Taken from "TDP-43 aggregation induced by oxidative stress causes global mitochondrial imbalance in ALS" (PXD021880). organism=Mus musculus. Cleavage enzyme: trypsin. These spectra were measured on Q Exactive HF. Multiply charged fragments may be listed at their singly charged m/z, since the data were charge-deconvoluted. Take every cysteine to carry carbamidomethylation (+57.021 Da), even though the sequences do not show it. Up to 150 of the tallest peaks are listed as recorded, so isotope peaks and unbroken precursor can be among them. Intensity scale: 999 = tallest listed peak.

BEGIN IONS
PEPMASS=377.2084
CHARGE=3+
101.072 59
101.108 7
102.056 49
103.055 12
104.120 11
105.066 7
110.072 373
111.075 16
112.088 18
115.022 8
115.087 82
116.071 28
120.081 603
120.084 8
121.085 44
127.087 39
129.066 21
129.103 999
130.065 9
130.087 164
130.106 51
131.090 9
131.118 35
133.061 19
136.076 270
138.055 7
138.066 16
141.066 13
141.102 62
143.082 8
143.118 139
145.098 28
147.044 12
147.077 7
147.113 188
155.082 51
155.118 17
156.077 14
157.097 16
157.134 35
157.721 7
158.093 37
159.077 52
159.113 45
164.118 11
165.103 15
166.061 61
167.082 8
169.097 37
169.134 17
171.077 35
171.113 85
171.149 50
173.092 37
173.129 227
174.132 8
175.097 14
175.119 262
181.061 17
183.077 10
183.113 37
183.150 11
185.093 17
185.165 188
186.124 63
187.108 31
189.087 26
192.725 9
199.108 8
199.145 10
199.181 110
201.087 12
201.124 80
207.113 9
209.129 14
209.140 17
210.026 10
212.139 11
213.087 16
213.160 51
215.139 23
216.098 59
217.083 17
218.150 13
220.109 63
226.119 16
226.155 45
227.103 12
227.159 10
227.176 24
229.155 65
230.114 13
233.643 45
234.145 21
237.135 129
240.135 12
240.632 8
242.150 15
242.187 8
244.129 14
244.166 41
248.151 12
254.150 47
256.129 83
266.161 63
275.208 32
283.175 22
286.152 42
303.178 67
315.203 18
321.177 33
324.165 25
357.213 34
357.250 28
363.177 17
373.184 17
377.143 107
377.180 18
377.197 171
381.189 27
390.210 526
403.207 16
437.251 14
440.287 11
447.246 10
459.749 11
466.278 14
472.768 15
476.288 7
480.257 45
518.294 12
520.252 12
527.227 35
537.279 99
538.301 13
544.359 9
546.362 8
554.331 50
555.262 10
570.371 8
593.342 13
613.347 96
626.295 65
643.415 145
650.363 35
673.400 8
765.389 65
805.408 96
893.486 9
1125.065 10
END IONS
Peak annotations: 175.119 (y1), 303.178 (y2), 390.210 (y3), 537.279 (y4), 650.363 (y5), 765.389 (y6), 893.486 (y7), 447.246 (y7(2+)), 237.135 (b2), 480.257 (b4), 240.632 (b4(2+)), 593.342 (b5), 158.093 (y1-NH3), 286.152 (y2-NH3), 373.184 (y3-NH3), 520.252 (y4-NH3), 209.140 (a2), 357.213 (KDL internal), 381.189 (HKD internal), 101.072 (immonium Q), 101.108 (immonium K), 110.072 (immonium H), 112.088 (immonium R-NH3), 120.081 (immonium F), 111.075 (immonium H iso1), 121.085 (immonium F iso1)
Ranking:
1. VHKDLFSQR (confidence 99%)
Mods: none
Calculated mass: 1128.6040 Da
Bonds covered: 7 of 8
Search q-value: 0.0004
Measured neutral mass: 1128.603 Da
Stretches of unproven order: V1-H2